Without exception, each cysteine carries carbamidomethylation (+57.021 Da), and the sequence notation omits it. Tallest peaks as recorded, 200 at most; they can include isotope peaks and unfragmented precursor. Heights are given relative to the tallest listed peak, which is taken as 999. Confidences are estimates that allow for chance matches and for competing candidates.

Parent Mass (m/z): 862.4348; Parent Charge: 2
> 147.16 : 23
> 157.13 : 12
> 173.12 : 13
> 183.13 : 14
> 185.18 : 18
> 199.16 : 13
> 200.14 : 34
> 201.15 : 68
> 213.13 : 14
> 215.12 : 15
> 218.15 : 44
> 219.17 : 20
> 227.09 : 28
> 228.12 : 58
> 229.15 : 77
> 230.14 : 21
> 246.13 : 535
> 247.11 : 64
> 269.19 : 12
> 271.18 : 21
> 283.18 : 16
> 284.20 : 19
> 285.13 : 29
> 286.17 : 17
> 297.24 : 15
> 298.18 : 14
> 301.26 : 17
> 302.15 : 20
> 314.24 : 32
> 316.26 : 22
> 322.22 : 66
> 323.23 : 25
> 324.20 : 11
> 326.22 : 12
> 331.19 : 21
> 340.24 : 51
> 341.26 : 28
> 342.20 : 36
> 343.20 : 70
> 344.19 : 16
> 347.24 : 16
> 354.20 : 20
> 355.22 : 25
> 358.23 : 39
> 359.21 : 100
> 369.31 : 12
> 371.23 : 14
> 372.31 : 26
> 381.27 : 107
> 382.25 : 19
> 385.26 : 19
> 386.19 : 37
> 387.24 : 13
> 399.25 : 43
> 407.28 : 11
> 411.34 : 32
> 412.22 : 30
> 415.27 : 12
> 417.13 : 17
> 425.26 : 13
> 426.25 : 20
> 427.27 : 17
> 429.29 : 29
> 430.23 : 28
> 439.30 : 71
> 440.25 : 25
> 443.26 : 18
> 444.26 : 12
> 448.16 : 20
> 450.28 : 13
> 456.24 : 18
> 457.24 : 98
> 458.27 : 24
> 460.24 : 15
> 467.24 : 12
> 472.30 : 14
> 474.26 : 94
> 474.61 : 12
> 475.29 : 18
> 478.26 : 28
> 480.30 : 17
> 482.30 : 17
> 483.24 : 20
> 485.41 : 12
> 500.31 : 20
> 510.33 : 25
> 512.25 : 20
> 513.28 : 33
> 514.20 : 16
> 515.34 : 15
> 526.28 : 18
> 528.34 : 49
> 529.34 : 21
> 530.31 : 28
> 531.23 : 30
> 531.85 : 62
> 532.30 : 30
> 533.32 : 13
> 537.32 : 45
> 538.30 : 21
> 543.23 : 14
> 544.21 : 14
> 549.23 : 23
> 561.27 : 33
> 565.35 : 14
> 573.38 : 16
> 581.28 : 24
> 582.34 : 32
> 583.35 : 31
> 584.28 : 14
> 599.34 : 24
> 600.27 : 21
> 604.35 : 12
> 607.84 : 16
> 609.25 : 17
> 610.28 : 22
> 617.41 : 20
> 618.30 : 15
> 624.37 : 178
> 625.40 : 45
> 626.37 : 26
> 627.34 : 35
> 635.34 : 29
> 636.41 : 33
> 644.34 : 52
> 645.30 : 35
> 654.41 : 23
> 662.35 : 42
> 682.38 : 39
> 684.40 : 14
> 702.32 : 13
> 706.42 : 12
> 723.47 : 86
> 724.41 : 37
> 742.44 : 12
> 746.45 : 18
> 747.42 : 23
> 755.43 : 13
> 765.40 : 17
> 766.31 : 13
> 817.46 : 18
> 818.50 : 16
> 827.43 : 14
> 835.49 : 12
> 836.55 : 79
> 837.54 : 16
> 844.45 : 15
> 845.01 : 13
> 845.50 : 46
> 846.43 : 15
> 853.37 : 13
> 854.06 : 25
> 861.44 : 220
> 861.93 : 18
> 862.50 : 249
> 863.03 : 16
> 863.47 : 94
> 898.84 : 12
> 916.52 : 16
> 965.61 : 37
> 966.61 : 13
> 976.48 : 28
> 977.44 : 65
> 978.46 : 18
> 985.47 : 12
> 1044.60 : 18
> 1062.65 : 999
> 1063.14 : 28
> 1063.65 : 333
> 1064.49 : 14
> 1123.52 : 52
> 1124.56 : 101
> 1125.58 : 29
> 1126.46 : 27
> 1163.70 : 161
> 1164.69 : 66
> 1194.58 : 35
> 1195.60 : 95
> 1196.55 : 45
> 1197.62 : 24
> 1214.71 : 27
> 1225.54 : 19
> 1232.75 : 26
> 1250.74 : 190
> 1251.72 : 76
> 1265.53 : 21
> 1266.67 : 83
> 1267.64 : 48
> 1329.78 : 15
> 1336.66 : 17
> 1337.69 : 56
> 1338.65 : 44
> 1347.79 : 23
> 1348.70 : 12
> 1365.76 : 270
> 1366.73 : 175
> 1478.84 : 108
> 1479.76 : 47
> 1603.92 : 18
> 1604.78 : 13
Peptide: MNIDSTPELVSGVYAK
Confidence: high
Theoretical neutral mass: 1722.8498 Da | Mass error: +3.0 ppm | Protein's organism: Nitrosopumilus maritimus | Neutral mass: 1722.855 Da
Fragment ions: [(147.16, "y1+"), (201.15, "y2-NH3+"), (228.12, "b2-H2O+"), (229.15, "b2-NH3+"), (246.13, "b2+"), (331.19, "a3+"), (342.20, "b3-NH3+"), (359.21, "b3+"), (381.27, "y3+"), (382.25, "y3+ isotope"), (457.24, "b4-NH3+"), (458.27, "b4-NH3+ isotope"), (474.26, "b4+"), (531.85, "y10++"), (537.32, "y5+"), (538.30, "y5+ isotope"), (561.27, "b5+"), (582.34, "y11++"), (624.37, "y6+"), (625.40, "y6+ isotope"), (644.34, "b6-H2O+"), (662.35, "b6+"), (723.47, "y7+"), (724.41, "y7+ isotope"), (836.55, "y8+"), (837.54, "y8+ isotope"), (965.61, "y9+"), (966.61, "y9+ isotope"), (1062.65, "y10+"), (1163.70, "y11+"), (1164.69, "y11+ isotope"), (1232.75, "y12-H2O+"), (1250.74, "y12+"), (1251.72, "y12+ isotope"), (1347.79, "y13-H2O+"), (1365.76, "y13+"), (1366.73, "y13+ isotope"), (1478.84, "y14+"), (1479.76, "y14+ isotope")]

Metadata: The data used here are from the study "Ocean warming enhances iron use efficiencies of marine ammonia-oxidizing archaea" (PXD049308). The sample material stems from Nitrosopumilus maritimus SCM1. Sample conditions: strain: SCM1; material: whole cells; medium: trace metal clean medium with 1 mM ammonia. The digesting enzyme was trypsin. Data were collected on Orbitrap Fusion. MS2 resolution: low (0.5 m/z tolerance).